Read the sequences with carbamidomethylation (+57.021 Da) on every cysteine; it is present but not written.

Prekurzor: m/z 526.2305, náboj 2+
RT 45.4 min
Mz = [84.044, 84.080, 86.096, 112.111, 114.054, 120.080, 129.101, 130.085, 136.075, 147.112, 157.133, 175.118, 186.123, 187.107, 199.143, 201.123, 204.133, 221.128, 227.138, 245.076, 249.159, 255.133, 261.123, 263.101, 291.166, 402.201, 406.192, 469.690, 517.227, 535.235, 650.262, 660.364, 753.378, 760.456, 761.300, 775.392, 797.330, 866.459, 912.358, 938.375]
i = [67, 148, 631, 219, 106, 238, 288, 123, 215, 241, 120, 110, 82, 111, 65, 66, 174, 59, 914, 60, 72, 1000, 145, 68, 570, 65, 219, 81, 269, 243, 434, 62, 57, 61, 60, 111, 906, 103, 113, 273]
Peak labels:
m/z 147.112: y1 +K
m/z 204.133: y2 +G
m/z 291.166: y3 +S
m/z 406.192: y4 +D
m/z 535.235: y5 +E
m/z 650.262: y6 +D
m/z 797.330: y7 +F
m/z 912.358: y8 +D
m/z 255.133: b2 +(+26.02)-LD
m/z 402.201: b3 +F
m/z 517.227: b4 +D
m/z 761.300: b6 +ED
m/z 129.101: y1-H2O
m/z 130.085: y1-NH3
m/z 186.123: y2-H2O
m/z 187.107: y2-NH3
m/z 112.111: a1
m/z 227.138: a2
m/z 245.076: int(DE)
m/z 263.101: int(DF)
m/z 84.044: imm(E-H2O)
m/z 84.080: imm(K-NH3)
m/z 86.096: imm(L/I)
m/z 120.080: imm(F)
Match: (+26.02)-LDFDEDSGK
Estimated probability: 0.85
Modifications: an acetaldehyde adduct on the N-terminus; Calculated mass: 1050.4506 Da; Cleavages seen: 8 of 8; Source protein: S-layer protein (TIGR01564 family) (HNP95_001209, A0A7J9PWD1); Residues: 432-440; Taxon: Methanococcus maripaludis; Observed mass: 1050.446 Da; Residues the ladder does not order: none

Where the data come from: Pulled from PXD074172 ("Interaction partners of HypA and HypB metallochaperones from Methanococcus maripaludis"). In terms of species, the sample is from Methanococcus maripaludis. Proteins were cut into peptides with trypsin. For these measurements the instrument was Orbitrap Fusion Lumos.